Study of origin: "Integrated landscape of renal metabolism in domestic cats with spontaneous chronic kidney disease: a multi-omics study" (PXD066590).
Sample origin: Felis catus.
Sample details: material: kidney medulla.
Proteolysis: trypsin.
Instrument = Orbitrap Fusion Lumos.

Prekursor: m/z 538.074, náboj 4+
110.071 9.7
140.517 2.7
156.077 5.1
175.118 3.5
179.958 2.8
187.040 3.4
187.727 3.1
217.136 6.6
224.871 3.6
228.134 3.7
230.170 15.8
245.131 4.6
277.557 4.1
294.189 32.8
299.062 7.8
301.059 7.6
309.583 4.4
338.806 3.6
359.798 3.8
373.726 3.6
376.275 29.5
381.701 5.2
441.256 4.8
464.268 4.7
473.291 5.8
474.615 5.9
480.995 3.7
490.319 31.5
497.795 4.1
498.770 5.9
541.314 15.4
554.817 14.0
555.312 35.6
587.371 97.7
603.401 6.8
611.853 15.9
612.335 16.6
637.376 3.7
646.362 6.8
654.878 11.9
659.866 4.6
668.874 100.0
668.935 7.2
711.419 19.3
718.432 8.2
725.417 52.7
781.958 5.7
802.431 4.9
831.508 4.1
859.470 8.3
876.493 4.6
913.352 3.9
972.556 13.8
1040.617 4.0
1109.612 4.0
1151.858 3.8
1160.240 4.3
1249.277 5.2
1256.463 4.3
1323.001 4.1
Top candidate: LDSGK(tmt)ELHINLIPNK(tmt) (99%)
Molecular formula: C91[13C]8H167N23[15N]2O27; Monoisotopic mass: 2148.2672 Da; Backbone bonds with an ion: 9 of 14; Protein: Heat shock protein 90 alpha family class A member 1 (HSP90AA1, A0ABI7XXT9); Species: Felis catus; Order not shown by the fragments: L1-E6
Ions assigned: 376.275 [y1]; 490.319 [y2]; 587.371 [y3]; 294.189 [y3(2+)]; 859.470 [b6]; 972.556 [b7]; 1109.612 [b8]; 555.312 [b8(2+)]; 611.853 [b9(2+)]; 668.874 [b10(2+)]; 725.417 [b11(2+)]; 781.958 [b12(2+)]; 473.291 [y2-NH3]; 659.866 [b10-H2O(2+)]; 228.134 [int IN]; 110.071 [immonium H]; 230.170 [whole tag]